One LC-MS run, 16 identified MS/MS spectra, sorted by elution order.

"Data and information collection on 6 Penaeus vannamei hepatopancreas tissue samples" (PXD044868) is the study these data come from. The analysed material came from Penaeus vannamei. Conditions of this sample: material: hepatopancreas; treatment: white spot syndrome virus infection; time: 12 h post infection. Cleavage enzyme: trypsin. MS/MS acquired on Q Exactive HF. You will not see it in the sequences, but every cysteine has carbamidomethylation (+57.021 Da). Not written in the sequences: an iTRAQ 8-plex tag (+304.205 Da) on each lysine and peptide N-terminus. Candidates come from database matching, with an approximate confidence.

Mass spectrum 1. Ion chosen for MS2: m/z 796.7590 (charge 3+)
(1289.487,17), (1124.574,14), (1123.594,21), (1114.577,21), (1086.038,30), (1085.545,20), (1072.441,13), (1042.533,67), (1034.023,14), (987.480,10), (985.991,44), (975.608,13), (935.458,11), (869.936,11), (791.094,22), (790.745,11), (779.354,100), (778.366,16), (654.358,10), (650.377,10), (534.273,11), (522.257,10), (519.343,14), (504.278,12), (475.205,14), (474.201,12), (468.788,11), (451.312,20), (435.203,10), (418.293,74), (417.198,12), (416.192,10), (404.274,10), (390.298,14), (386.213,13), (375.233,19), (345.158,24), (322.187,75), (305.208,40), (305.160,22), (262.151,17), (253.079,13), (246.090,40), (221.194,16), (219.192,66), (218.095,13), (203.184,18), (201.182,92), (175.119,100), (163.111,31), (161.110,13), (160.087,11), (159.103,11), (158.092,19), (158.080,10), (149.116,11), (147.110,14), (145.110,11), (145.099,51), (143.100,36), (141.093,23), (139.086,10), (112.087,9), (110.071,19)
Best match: ITMTNSENQEKEISR (near certain, 99%)
Modified residues: only the fixed ones
Theoretical neutral mass: 2387.2576 Da
Error: -1.0 ppm
Intensity explained: 29%
Protein match: cAMP-dependent protein kinase type II regulatory subunit (C7M84_015399, A0A3R7Q288)
Protein positions: 248-262
Species: Penaeus vannamei
Peak labels:
m/z 175.119: y_1
m/z 262.151: y_2
m/z 375.233: y_3
m/z 504.278: y_4
m/z 468.788: y_5(2+)
m/z 654.358: y_8(2+)
m/z 869.936: y_12(2+)
m/z 935.458: y_13(2+)
m/z 985.991: y_14(2+)
m/z 418.293: b_1
m/z 519.343: b_2
m/z 650.377: b_3
m/z 158.092: y_1-NH3
m/z 390.298: a_1
m/z 790.745: prec-H2O(3+)
m/z 791.094: prec-NH3(3+)
m/z 112.087: immonium R-NH3
m/z 305.208: cleaved tag

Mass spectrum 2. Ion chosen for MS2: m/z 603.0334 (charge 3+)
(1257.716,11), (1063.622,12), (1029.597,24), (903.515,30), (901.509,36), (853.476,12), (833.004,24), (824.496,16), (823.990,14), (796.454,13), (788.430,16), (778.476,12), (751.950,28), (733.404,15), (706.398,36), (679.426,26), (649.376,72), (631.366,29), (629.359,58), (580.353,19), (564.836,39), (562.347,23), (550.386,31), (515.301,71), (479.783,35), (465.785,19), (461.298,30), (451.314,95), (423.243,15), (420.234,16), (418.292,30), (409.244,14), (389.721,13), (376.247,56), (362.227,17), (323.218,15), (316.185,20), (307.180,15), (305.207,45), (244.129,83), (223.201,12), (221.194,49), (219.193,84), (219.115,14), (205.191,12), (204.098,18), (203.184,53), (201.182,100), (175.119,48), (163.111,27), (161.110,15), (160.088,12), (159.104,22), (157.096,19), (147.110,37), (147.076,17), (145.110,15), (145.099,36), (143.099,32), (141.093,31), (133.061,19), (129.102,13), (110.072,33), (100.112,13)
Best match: ERPSAIAVEVK (near certain, 99%)
Modified residues: only the fixed ones
Theoretical neutral mass: 1806.0825 Da
Error: -2.3 ppm
Intensity explained: 21%
Protein match: non-specific serine/threonine protein kinase (C7M84_007637, A0A423TBW5)
Protein positions: 728-738
Species: Penaeus vannamei
Peak labels:
m/z 451.314: y_1
m/z 550.386: y_2
m/z 679.426: y_3
m/z 423.243: b_5(2+)
m/z 479.783: b_6(2+)
m/z 1029.597: b_7
m/z 515.301: b_7(2+)
m/z 564.836: b_8(2+)
m/z 1257.716: b_9
m/z 629.359: b_9(2+)

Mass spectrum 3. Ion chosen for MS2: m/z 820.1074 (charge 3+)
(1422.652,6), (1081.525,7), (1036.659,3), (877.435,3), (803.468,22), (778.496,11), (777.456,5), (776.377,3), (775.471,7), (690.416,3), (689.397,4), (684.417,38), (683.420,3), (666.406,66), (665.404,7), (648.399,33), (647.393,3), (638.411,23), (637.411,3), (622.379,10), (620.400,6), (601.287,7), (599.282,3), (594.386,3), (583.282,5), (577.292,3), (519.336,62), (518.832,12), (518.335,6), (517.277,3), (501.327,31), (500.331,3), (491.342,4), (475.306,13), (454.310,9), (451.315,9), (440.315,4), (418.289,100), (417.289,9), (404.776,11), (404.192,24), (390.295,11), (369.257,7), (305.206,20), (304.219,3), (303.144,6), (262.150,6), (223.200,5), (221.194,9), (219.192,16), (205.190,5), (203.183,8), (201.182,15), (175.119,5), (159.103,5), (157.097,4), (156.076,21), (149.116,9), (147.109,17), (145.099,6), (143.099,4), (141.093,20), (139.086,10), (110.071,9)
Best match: KAVEPEDGFTQASVESR (very likely, 90%)
Modified residues: only the fixed ones
Theoretical neutral mass: 2457.2961 Da
Error: +1.7 ppm
Intensity explained: 10%
Protein match: Ankyrin-2-like (C7M84_009642, A0A423T6A9)
Protein positions: 1936-1952
Species: Penaeus vannamei
Peak labels:
m/z 175.119: y_1
m/z 262.150: y_2
m/z 577.292: y_5
m/z 776.377: y_7
m/z 877.435: y_8
m/z 1081.525: y_10
m/z 1422.652: y_13
m/z 369.257: b_1(2+)
m/z 404.776: b_2(2+)
m/z 454.310: b_3(2+)
m/z 1036.659: b_4
m/z 518.832: b_4(2+)
m/z 689.397: b_7(2+)

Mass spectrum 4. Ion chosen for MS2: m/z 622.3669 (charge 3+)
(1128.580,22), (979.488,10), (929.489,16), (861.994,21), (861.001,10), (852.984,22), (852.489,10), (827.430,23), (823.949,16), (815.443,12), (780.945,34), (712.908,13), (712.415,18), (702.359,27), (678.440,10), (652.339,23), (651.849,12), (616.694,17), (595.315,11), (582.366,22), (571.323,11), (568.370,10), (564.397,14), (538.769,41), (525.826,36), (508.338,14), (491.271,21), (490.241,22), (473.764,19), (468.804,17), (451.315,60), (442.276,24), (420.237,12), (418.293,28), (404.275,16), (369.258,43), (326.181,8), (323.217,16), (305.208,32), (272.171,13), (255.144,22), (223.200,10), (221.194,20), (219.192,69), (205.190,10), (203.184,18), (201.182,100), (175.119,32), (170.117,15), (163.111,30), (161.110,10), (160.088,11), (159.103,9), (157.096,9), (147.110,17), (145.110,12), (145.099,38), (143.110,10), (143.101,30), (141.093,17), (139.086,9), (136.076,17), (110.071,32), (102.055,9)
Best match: KAQNIMEVAPR (near certain, 99%)
Modified residues: only the fixed ones
Theoretical neutral mass: 1864.0814 Da
Error: -1.4 ppm
Intensity explained: 26%
Protein match: Coatomer subunit gamma (C7M84_020386, A0A423SC55)
Protein positions: 591-601
Species: Penaeus vannamei
Peak labels:
m/z 175.119: y_1
m/z 272.171: y_2
m/z 442.276: y_4
m/z 571.323: y_5
m/z 702.359: y_6
m/z 815.443: y_7
m/z 929.489: y_8
m/z 1128.580: y_10
m/z 369.258: b_1(2+)
m/z 468.804: b_3(2+)
m/z 525.826: b_4(2+)
m/z 582.366: b_5(2+)
m/z 712.415: b_7(2+)
m/z 255.144: y_2-NH3
m/z 326.181: y_3-NH3
m/z 616.694: prec-NH3(3+)
m/z 102.055: immonium E

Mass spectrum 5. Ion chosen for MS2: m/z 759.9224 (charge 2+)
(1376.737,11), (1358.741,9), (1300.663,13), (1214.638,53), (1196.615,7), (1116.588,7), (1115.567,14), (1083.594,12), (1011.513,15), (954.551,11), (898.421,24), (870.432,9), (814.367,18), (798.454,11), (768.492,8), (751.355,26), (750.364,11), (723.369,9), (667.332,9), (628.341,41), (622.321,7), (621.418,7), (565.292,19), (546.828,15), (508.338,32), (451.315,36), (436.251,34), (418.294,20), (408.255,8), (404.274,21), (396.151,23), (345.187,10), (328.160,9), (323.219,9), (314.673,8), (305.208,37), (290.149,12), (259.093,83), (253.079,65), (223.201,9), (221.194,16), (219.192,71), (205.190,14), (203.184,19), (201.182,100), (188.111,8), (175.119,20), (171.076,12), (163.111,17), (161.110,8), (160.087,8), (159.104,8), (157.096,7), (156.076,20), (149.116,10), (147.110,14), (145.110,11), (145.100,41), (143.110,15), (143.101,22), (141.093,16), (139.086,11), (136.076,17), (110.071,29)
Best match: MEGEFIGK (near certain, 99%)
Modified residues: only the fixed ones
Theoretical neutral mass: 1517.8373 Da
Error: -4.7 ppm
Intensity explained: 22%
Peak labels:
m/z 451.315: y_1
m/z 508.338: y_2
m/z 621.418: y_3
m/z 768.492: y_4
m/z 954.551: y_6
m/z 1083.594: y_7
m/z 436.251: b_1
m/z 565.292: b_2
m/z 622.321: b_3
m/z 751.355: b_4
m/z 898.421: b_5
m/z 1011.513: b_6
m/z 408.255: a_1
m/z 870.432: a_5
m/z 305.208: cleaved tag

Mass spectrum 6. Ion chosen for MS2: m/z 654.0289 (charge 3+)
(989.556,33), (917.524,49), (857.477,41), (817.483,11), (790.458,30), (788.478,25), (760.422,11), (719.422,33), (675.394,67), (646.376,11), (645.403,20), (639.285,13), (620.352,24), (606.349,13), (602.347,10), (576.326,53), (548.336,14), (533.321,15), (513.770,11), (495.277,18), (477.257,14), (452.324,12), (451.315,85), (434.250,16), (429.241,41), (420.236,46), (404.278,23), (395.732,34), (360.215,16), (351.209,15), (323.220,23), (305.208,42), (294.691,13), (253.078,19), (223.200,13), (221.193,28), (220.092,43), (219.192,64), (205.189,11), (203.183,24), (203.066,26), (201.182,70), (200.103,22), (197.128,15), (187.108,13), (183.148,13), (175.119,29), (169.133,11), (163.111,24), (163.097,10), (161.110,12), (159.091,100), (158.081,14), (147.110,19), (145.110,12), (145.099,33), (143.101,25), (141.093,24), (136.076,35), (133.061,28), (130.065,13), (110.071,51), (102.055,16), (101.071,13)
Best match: DGVVIEWPDGHK (near certain, 99%)
Modified residues: only the fixed ones
Theoretical neutral mass: 1959.0675 Da
Error: -1.4 ppm
Intensity explained: 38%
Protein match: trimethyllysine dioxygenase (C7M84_015130, A0A3R7LX28)
Protein positions: 103-114
Species: Penaeus vannamei
Peak labels:
m/z 451.315: y_1
m/z 294.691: y_2(2+)
m/z 760.422: y_4
m/z 857.477: y_5
m/z 429.241: y_5(2+)
m/z 495.277: y_10(3+)
m/z 420.236: b_1
m/z 477.257: b_2
m/z 576.326: b_3
m/z 675.394: b_4
m/z 788.478: b_5
m/z 917.524: b_6
m/z 513.770: y_6-NH3(2+)
m/z 548.336: a_3
m/z 102.055: immonium E
m/z 110.071: immonium H
m/z 159.091: immonium W

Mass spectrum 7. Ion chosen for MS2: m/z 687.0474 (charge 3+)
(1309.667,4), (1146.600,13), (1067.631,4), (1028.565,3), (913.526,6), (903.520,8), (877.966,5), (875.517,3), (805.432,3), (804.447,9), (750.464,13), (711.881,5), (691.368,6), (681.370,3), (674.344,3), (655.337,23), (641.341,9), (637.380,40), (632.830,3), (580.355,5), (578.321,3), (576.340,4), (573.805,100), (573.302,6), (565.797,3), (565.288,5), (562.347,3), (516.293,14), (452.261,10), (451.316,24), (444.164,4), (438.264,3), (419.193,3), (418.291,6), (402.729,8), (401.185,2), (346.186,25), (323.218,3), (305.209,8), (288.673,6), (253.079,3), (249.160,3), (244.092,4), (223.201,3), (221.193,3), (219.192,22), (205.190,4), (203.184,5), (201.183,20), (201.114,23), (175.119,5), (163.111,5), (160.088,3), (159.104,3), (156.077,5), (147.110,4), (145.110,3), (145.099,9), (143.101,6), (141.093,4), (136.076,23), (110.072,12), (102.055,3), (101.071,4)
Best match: RDDLVQDYLGEK (near certain, 99%)
Modified residues: only the fixed ones
Theoretical neutral mass: 2058.1207 Da
Error: -0.2 ppm
Intensity explained: 64%
Protein match: Exonuclease domain-containing protein (C7M84_014245, A0A423SU11)
Protein positions: 345-356
Species: Penaeus vannamei
Peak labels:
m/z 451.316: y_1
m/z 580.355: y_2
m/z 637.380: y_3
m/z 750.464: y_4
m/z 913.526: y_5
m/z 1028.565: y_6
m/z 576.340: b_2
m/z 288.673: b_2(2+)
m/z 691.368: b_3
m/z 346.186: b_3(2+)
m/z 804.447: b_4
m/z 402.729: b_4(2+)
m/z 903.520: b_5
m/z 452.261: b_5(2+)
m/z 516.293: b_6(2+)
m/z 1146.600: b_7
m/z 573.805: b_7(2+)
m/z 1309.667: b_8
m/z 655.337: b_8(2+)
m/z 711.881: b_9(2+)
m/z 562.347: y_2-H2O
m/z 674.344: b_3-NH3
m/z 565.288: b_7-NH3(2+)
m/z 681.370: prec-NH3(3+)
m/z 244.092: internal QD
m/z 101.071: immonium Q
m/z 102.055: immonium E
m/z 136.076: immonium Y

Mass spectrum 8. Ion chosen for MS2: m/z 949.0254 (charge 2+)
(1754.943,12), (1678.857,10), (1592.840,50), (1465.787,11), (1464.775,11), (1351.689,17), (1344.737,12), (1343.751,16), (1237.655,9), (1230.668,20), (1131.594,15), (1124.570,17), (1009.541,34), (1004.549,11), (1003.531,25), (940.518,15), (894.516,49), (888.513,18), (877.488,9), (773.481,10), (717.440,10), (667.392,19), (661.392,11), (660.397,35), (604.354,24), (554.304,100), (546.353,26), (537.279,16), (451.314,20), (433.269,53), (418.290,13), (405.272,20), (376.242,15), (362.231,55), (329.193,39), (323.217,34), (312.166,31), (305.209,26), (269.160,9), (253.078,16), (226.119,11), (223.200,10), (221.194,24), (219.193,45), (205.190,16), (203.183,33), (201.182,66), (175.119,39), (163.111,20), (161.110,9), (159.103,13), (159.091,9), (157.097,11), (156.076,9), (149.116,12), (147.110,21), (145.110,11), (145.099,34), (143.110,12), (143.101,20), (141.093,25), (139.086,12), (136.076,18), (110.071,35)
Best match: GALNIDDQVIPQPGR (near certain, 99%)
Modified residues: only the fixed ones
Theoretical neutral mass: 1896.0372 Da
Error: -0.5 ppm
Intensity explained: 49%
Protein match: Protein transport protein Sec24A (C7M84_024004, A0A3R7Q0I3)
Protein positions: 1282-1296
Species: Penaeus vannamei
Peak labels:
m/z 175.119: y_1
m/z 329.193: y_3
m/z 554.304: y_5
m/z 667.392: y_6
m/z 894.516: y_8
m/z 1009.541: y_9
m/z 1124.570: y_10
m/z 1237.655: y_11
m/z 1351.689: y_12
m/z 1464.775: y_13
m/z 362.231: b_1
m/z 433.269: b_2
m/z 546.353: b_3
m/z 660.397: b_4
m/z 773.481: b_5
m/z 888.513: b_6
m/z 1003.531: b_7
m/z 1131.594: b_8
m/z 1230.668: b_9
m/z 1343.751: b_10
m/z 312.166: y_3-NH3
m/z 537.279: y_5-NH3
m/z 877.488: y_8-NH3
m/z 405.272: a_2
m/z 940.518: prec-NH3(2+)
m/z 226.119: internal PQ
m/z 1465.787: y_13 isotope

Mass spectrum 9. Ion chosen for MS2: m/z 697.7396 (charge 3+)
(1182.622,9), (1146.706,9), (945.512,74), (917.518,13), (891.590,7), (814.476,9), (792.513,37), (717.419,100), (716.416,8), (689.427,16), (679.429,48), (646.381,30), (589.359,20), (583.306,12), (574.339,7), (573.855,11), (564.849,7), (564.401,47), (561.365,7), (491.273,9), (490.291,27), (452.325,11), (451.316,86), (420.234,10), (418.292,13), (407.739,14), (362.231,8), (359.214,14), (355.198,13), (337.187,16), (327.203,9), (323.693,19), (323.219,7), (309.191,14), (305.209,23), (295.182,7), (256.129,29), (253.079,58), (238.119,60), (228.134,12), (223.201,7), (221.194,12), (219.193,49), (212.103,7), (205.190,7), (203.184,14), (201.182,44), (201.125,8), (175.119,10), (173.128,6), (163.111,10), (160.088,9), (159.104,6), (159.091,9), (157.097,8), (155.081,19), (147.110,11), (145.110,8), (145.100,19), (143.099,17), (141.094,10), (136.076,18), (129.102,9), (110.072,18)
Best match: GQVGAPMPGTVIDIK (near certain, 99%)
Modified residues: only the fixed ones
Theoretical neutral mass: 2090.2019 Da
Error: -2.4 ppm
Intensity explained: 59%
Protein match: Pyruvate carboxylase (C7M84_013646, A0A3R7SN98)
Protein positions: 1099-1113
Species: Penaeus vannamei
Peak labels:
m/z 451.316: y_1
m/z 564.401: y_2
m/z 679.429: y_3
m/z 792.513: y_4
m/z 891.590: y_5
m/z 1146.706: y_8
m/z 573.855: y_8(2+)
m/z 362.231: b_1
m/z 490.291: b_2
m/z 589.359: b_3
m/z 646.381: b_4
m/z 717.419: b_5
m/z 814.476: b_6
m/z 945.512: b_7
m/z 564.849: y_8-H2O(2+)
m/z 1182.622: b_10-H2O
m/z 561.365: a_3
m/z 689.427: a_5
m/z 917.518: a_7
m/z 129.102: internal VG-CO
m/z 155.081: internal PG
m/z 157.097: internal VG
m/z 173.128: internal TV-CO
m/z 201.125: internal TV
m/z 228.134: internal QV
m/z 238.119: internal PGT-H2O
m/z 256.129: internal PGT
m/z 355.198: internal PGTV
m/z 583.306: internal PGTVID

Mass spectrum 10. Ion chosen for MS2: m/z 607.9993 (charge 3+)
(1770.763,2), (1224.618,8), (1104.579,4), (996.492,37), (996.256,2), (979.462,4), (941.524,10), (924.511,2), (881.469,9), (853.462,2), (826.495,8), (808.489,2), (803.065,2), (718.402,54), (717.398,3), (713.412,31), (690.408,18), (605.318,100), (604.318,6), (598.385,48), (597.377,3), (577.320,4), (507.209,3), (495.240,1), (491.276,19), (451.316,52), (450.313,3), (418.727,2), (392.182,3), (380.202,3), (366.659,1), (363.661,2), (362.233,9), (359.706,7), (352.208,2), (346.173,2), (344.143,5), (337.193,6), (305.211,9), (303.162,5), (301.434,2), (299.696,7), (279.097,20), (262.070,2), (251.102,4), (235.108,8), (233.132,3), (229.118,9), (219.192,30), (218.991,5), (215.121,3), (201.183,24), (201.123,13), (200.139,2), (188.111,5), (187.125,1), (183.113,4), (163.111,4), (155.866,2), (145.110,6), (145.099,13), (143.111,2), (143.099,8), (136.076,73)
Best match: GENIYDLDFK (near certain, 99%)
Modified residues: only the fixed ones
Theoretical neutral mass: 1820.9770 Da
Error: -0.5 ppm
Intensity explained: 75%
Protein match: phosphopyruvate hydratase (eno, G3GDU2)
Protein positions: 77-86
Species: Penaeus vannamei
Peak labels:
m/z 451.316: y_1
m/z 598.385: y_2
m/z 299.696: y_2(2+)
m/z 713.412: y_3
m/z 826.495: y_4
m/z 941.524: y_5
m/z 1104.579: y_6
m/z 362.233: b_1
m/z 491.276: b_2
m/z 605.318: b_3
m/z 718.402: b_4
m/z 881.469: b_5
m/z 996.492: b_6
m/z 808.489: y_4-H2O
m/z 979.462: b_6-NH3
m/z 577.320: a_3
m/z 690.408: a_4
m/z 201.123: internal DL-CO
m/z 229.118: internal DL
m/z 251.102: internal YD-CO
m/z 279.097: internal YD
m/z 344.143: internal DLD
m/z 392.182: internal IYD
m/z 507.209: internal YDLD
m/z 136.076: immonium Y
m/z 305.211: cleaved tag

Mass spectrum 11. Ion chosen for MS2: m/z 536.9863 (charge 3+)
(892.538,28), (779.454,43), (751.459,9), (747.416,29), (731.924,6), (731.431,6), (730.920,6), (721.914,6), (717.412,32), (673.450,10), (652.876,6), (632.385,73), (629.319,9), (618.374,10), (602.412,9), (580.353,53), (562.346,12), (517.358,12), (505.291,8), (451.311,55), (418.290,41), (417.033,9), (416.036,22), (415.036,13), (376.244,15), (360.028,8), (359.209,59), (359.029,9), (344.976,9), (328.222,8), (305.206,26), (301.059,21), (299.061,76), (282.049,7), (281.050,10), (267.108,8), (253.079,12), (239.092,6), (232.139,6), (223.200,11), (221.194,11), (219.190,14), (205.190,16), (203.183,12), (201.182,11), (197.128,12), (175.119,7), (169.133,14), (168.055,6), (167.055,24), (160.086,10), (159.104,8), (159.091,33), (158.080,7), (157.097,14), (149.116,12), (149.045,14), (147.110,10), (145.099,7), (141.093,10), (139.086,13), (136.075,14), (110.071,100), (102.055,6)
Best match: LVDFLHEK (near certain, 99%)
Modified residues: only the fixed ones
Theoretical neutral mass: 1607.9497 Da
Error: -7.8 ppm
Intensity explained: 47%
Protein match: 2Fe-2S ferredoxin-type domain-containing protein (C7M84_017826, A0A3R7P924)
Protein positions: 56-63
Species: Penaeus vannamei
Peak labels:
m/z 451.311: y_1
m/z 580.353: y_2
m/z 717.412: y_3
m/z 359.209: y_3(2+)
m/z 418.290: b_1
m/z 517.358: b_2
m/z 632.385: b_3
m/z 779.454: b_4
m/z 892.538: b_5
m/z 562.346: y_2-H2O
m/z 751.459: a_4
m/z 267.108: internal HE
m/z 102.055: immonium E
m/z 110.071: immonium H
m/z 305.206: cleaved tag

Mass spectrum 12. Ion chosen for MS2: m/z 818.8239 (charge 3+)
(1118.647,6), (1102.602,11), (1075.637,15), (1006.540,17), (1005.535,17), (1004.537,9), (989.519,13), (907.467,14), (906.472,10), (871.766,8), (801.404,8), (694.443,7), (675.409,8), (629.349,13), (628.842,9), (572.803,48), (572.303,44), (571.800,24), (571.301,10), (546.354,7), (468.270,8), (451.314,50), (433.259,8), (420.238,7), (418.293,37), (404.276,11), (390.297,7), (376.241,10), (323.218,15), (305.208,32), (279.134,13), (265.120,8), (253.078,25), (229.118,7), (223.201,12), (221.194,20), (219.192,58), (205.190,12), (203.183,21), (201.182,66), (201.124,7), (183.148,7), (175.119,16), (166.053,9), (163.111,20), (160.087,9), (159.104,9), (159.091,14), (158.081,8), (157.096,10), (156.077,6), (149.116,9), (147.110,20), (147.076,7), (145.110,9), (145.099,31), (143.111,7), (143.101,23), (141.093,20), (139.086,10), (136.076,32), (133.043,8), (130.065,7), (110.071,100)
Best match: LQEEANLVQELKK (very likely, 90%)
Modified residues: only the fixed ones
Theoretical neutral mass: 2453.4622 Da
Error: -5.0 ppm
Intensity explained: 12%
Protein match: Putative transport and Golgi organization protein 1 (C7M84_009288, A0A3R7QMM2)
Protein positions: 1048-1060
Species: Penaeus vannamei
Peak labels:
m/z 451.314: y_1
m/z 418.293: b_1
m/z 546.354: b_2
m/z 675.409: b_3
m/z 989.519: b_6
m/z 1102.602: b_7
m/z 390.297: a_1

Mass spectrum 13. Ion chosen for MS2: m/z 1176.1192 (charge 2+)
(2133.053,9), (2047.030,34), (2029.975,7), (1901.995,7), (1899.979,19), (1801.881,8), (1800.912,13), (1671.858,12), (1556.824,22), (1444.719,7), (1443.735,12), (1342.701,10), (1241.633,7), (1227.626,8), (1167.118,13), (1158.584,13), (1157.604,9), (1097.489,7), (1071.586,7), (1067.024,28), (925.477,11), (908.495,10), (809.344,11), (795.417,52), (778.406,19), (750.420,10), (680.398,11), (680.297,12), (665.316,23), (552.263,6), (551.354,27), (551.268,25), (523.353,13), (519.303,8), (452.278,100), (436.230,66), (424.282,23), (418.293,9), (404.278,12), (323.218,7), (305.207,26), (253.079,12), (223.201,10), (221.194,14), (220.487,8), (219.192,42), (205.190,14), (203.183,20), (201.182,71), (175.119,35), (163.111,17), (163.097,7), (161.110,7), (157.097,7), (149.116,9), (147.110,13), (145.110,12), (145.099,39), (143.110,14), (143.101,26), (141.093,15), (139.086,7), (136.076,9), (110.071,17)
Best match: FVEDITTKEEDFNR (near certain, 99%)
Modified residues: only the fixed ones
Theoretical neutral mass: 2350.2266 Da
Error: -1.2 ppm
Intensity explained: 41%
Protein match: Coatomer subunit epsilon (C7M84_001390, A0A423TTZ4)
Protein positions: 276-289
Species: Penaeus vannamei
Peak labels:
m/z 175.119: y_1
m/z 436.230: y_3
m/z 680.297: y_5
m/z 809.344: y_6
m/z 1241.633: y_7
m/z 1342.701: y_8
m/z 1443.735: y_9
m/z 1556.824: y_10
m/z 1671.858: y_11
m/z 1800.912: y_12
m/z 1899.979: y_13
m/z 452.278: b_1
m/z 551.354: b_2
m/z 680.398: b_3
m/z 795.417: b_4
m/z 908.495: b_5
m/z 424.282: a_1
m/z 523.353: a_2
m/z 1167.118: prec-H2O(2+)

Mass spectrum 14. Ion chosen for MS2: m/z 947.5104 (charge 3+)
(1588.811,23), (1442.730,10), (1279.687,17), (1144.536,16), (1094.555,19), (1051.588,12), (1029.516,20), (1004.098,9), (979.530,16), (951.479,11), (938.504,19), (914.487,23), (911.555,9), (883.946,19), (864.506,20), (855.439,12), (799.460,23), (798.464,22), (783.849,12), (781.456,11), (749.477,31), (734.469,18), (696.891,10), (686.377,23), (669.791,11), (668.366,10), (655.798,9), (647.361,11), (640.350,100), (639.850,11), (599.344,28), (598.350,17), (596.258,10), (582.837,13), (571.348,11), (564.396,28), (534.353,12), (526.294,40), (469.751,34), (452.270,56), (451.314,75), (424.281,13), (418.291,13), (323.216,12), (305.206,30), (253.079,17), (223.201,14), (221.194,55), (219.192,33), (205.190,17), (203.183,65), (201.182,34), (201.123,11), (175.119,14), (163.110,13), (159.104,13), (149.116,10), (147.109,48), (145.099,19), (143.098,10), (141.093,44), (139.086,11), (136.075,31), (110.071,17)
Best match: RADYQLIDISDDGYLSLM[Oxidation]K (very likely, 90%)
Modified residues: oxidation on M18
Theoretical neutral mass: 2839.4887 Da
Error: +7.3 ppm
Intensity explained: 33%
Protein match: Eukaryotic translation initiation factor 5A (C7M84_016357, M9WSX9)
Protein positions: 88-106
Species: Penaeus vannamei
Peak labels:
m/z 451.314: y_1
m/z 598.350: y_2
m/z 798.464: y_4
m/z 911.555: y_5
m/z 938.504: b_5
m/z 469.751: b_5(2+)
m/z 1051.588: b_6
m/z 526.294: b_6(2+)
m/z 582.837: b_7(2+)
m/z 1279.687: b_8
m/z 640.350: b_8(2+)
m/z 696.891: b_9(2+)
m/z 855.439: b_12(2+)
m/z 883.946: b_13(2+)
m/z 534.353: y_2-CH4SO
m/z 734.469: y_4-CH4SO
m/z 781.456: y_4-NH3
m/z 136.075: immonium Y

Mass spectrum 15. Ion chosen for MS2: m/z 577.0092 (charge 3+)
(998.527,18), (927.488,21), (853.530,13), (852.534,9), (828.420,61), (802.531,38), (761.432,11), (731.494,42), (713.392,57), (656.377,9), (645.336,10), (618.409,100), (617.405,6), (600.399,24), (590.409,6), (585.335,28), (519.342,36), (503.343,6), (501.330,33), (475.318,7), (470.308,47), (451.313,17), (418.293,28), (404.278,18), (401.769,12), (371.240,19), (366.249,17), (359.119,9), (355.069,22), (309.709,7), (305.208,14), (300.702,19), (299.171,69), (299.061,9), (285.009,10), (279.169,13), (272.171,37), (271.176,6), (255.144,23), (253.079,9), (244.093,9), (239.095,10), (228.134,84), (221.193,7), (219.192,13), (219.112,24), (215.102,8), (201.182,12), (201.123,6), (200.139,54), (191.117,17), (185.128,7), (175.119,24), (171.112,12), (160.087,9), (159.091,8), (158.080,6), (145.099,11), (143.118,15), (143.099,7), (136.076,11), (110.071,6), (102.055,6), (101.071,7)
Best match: LTVIAVDGADVVPR (near certain, 99%)
Modified residues: only the fixed ones
Theoretical neutral mass: 1728.0088 Da
Error: -1.8 ppm
Intensity explained: 54%
Protein match: Uncharacterized protein (C7M84_004999, A0A3R7N3M1)
Protein positions: 279-292
Species: Penaeus vannamei
Peak labels:
m/z 175.119: y_1
m/z 272.171: y_2
m/z 371.240: y_3
m/z 470.308: y_4
m/z 585.335: y_5
m/z 656.377: y_6
m/z 713.392: y_7
m/z 828.420: y_8
m/z 927.488: y_9
m/z 998.527: y_10
m/z 418.293: b_1
m/z 519.342: b_2
m/z 618.409: b_3
m/z 731.494: b_4
m/z 802.531: b_5
m/z 255.144: y_2-NH3
m/z 501.330: b_2-H2O
m/z 600.399: b_3-H2O
m/z 143.118: internal AV-CO
m/z 171.112: internal AV
m/z 185.128: internal IA
m/z 201.123: internal TV
m/z 215.102: internal VD
m/z 244.093: internal DGA
m/z 359.119: internal DGAD

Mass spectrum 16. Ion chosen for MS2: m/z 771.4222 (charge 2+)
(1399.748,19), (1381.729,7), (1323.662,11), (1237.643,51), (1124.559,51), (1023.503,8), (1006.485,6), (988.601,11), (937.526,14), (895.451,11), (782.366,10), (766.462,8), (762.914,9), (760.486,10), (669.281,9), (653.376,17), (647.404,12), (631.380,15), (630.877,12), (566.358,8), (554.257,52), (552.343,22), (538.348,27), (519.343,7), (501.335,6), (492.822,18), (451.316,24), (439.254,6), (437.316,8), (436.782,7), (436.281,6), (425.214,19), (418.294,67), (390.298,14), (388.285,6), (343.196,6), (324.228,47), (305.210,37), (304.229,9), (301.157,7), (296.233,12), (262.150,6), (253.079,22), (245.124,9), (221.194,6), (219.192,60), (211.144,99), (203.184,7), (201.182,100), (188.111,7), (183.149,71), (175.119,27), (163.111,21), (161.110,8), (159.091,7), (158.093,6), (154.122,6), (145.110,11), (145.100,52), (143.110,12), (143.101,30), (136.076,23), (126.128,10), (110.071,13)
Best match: ITQLLDEYSR (near certain, 99%)
Modified residues: only the fixed ones
Theoretical neutral mass: 1540.8404 Da
Error: -6.8 ppm
Intensity explained: 31%
Protein match: 60S acidic ribosomal protein P0 (C7M84_022653, A0A3R7T0I1)
Protein positions: 17-26
Species: Penaeus vannamei
Peak labels:
m/z 175.119: y_1
m/z 262.150: y_2
m/z 425.214: y_3
m/z 554.257: y_4
m/z 669.281: y_5
m/z 782.366: y_6
m/z 895.451: y_7
m/z 1023.503: y_8
m/z 1124.559: y_9
m/z 418.294: b_1
m/z 519.343: b_2
m/z 647.404: b_3
m/z 760.486: b_4
m/z 988.601: b_6
m/z 158.093: y_1-NH3
m/z 245.124: y_2-NH3
m/z 1006.485: y_8-NH3
m/z 501.335: b_2-H2O
m/z 390.298: a_1
m/z 762.914: prec-NH3(2+)
m/z 343.196: internal TQL
m/z 136.076: immonium Y
m/z 305.210: cleaved tag